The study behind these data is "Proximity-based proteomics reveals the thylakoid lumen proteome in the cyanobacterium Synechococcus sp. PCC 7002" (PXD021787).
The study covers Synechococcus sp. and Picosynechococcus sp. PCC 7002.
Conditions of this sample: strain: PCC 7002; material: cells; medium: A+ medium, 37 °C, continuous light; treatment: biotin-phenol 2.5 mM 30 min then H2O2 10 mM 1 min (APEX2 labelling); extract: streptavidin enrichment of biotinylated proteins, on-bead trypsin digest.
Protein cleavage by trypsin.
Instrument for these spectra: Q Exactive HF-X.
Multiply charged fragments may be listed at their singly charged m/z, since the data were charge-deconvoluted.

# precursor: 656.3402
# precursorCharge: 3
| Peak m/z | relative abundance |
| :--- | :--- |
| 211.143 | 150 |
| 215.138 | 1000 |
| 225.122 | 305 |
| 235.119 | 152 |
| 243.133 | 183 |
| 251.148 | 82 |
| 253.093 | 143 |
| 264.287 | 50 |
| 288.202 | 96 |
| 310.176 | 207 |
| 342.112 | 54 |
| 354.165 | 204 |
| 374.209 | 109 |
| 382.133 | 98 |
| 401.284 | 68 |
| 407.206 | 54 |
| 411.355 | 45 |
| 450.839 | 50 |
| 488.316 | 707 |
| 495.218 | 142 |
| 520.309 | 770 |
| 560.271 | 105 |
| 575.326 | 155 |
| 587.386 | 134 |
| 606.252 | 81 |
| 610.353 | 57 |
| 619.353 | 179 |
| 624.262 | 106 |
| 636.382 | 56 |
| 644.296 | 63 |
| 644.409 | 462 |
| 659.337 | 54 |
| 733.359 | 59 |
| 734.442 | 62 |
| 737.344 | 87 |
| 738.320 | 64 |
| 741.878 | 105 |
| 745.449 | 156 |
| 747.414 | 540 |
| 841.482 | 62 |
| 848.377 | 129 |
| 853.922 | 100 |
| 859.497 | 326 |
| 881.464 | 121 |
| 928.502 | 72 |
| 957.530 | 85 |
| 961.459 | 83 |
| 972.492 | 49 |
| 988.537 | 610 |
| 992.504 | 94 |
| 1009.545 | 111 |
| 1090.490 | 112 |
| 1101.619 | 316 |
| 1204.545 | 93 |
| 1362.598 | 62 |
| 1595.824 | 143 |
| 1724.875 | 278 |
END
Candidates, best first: none found
Observed mass: 1965.999 Da